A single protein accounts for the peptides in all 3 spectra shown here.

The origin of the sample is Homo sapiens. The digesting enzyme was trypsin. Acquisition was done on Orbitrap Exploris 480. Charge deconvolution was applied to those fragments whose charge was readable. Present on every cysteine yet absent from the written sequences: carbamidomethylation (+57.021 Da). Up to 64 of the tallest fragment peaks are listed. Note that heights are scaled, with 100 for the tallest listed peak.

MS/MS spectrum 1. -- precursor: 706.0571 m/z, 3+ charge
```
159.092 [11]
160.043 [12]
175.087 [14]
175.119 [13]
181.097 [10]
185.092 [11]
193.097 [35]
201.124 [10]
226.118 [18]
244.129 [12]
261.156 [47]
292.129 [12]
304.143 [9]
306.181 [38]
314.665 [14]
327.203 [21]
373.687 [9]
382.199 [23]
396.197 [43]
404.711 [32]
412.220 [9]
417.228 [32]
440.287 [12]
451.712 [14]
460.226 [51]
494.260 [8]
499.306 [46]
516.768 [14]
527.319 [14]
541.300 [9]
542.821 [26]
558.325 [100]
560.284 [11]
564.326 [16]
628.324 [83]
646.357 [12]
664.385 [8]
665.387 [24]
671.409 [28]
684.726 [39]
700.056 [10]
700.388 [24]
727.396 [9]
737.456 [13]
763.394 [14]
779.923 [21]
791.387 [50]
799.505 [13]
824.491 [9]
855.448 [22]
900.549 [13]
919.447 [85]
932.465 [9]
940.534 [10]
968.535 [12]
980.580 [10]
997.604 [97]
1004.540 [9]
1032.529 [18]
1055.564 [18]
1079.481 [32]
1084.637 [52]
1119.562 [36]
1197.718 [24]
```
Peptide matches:
1. M[Oxidation]RIPNYQLSPTKLPSINK, 0.99
Annotated peaks: 185.092 (int SP); 201.124 (int LS); 244.129 (y2-NH3+); 261.156 (y2+); 292.129 (int YQ); 304.143 (b2+); 314.665 (b5++); 327.203 (y6-H2O++); 396.197 (b6++); 412.220 (int PSIN); 417.228 (b3+); 440.287 (int PTKL); 451.712 (b7-NH3++); 460.226 (b7++); 499.306 (y9++); 516.768 (b8++); 541.300 (y5-NH3+); 542.821 (y10++); 558.325 (y5+); 560.284 (b9++); 564.326 (b5-CH4SO+); 628.324 (b5+); 671.409 (y6+); 684.726 (precursor-CH4SO+++); 700.056 (precursor-H2O+++); 700.388 (precursor-NH3+++); 763.394 (a6+); 779.923 (b13++); 791.387 (b6+); 799.505 (y7+); 855.448 (b7-CH4SO+); 900.549 (y8+); 919.447 (b7+); 968.535 (b8-CH4SO+); 980.580 (y9-NH3+); 997.604 (y9+); 1004.540 (a8+); 1032.529 (b8+); 1055.564 (b9-CH4SO+); 1084.637 (y10+); 1119.562 (b9+); 1197.718 (y11+)

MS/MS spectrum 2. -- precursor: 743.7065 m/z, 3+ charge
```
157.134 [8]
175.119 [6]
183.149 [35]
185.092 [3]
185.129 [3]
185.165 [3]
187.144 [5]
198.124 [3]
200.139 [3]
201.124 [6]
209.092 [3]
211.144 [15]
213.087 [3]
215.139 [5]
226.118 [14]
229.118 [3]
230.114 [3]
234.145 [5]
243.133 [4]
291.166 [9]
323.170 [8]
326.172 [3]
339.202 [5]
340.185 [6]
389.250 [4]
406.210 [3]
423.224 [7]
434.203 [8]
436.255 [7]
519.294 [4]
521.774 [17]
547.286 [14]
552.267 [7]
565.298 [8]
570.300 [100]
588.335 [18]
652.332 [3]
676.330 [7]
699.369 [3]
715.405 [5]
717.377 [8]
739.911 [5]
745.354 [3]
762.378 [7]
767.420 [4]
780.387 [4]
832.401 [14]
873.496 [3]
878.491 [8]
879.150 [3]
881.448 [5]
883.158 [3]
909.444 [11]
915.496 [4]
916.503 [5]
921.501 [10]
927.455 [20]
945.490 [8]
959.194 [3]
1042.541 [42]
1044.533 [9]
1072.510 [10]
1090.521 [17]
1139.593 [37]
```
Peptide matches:
1. QPPQIESFYPPLDEPSIGSK, 0.99
Annotated peaks: 183.149 (int PL-CO); 185.092 (int PS); 198.124 (a2+); 201.124 (int SI); 209.092 (b2-NH3+); 211.144 (int PL); 215.139 (int IE-CO); 226.118 (b2+); 229.118 (int LD); 234.145 (y2+); 243.133 (int IE); 291.166 (y3+); 323.170 (b3+); 326.172 (int PLD); 339.202 (int PQI); 423.224 (int PPLD); 434.203 (b4-NH3+); 436.255 (int PPQI); 521.774 (y10++); 547.286 (b5-NH3+); 552.267 (int PPLDE); 565.298 (int PPQIE); 570.300 (y11++); 588.335 (y6+); 652.332 (int PPQIES); 676.330 (b6-NH3+); 699.369 (y7-H2O+); 717.377 (y7+); 762.378 (b7-H2O+); 780.387 (b7+); 832.401 (y8+); 909.444 (b8-H2O+); 927.455 (b8+); 945.490 (y9+); 1042.541 (y10+); 1072.510 (b9-H2O+); 1090.521 (b9+); 1139.593 (y11+)

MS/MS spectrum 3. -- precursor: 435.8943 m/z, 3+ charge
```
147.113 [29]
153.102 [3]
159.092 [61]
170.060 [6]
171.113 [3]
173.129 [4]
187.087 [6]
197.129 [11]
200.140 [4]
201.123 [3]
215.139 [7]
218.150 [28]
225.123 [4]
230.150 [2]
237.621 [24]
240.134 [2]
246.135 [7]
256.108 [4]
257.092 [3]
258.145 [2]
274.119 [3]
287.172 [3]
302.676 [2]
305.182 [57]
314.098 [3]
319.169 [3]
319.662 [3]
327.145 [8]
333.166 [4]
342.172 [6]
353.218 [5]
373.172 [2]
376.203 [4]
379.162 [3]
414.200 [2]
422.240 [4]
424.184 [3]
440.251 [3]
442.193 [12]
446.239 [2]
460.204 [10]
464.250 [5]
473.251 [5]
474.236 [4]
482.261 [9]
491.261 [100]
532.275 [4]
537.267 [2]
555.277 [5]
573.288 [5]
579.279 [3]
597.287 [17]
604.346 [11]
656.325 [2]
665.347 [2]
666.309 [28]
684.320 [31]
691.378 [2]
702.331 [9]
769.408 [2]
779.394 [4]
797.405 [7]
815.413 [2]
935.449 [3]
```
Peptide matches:
1. ELKEDSLWSAK, 0.99
Annotated peaks: 147.113 (y1+); 159.092 (immonium W); 200.140 (y2-H2O+); 201.123 (y2-NH3+); 215.139 (a2+); 218.150 (y2+); 225.123 (b2-H2O+); 230.150 (int KE-CO); 237.621 (y4-NH3++); 240.134 (int KE-H2O); 246.135 (y4++); 256.108 (int WS-H2O); 258.145 (int KE); 274.119 (int WS); 287.172 (y3-H2O+); 302.676 (y5++); 305.182 (y3+); 353.218 (b3-H2O+); 373.172 (int KED); 460.204 (int KEDS); 473.251 (y4-H2O+); 474.236 (y4-NH3+); 482.261 (b4-H2O+); 491.261 (y4+); 532.275 (y9++); 597.287 (b5-H2O+); 604.346 (y5+); 684.320 (b6-H2O+); 691.378 (y6+); 702.331 (b6+); 797.405 (b7-H2O+); 815.413 (b7+); 935.449 (y8+)

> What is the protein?
Nibrin (NBN, O60934).

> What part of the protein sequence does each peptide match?
QPPQIESFYPPLDEPSIGSK (189-208), MRIPNYQLSPTKLPSINK (424-441), ELKEDSLWSAK (625-635).

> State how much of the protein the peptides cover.
They cover 6% of the protein, 49 of its 754 residues.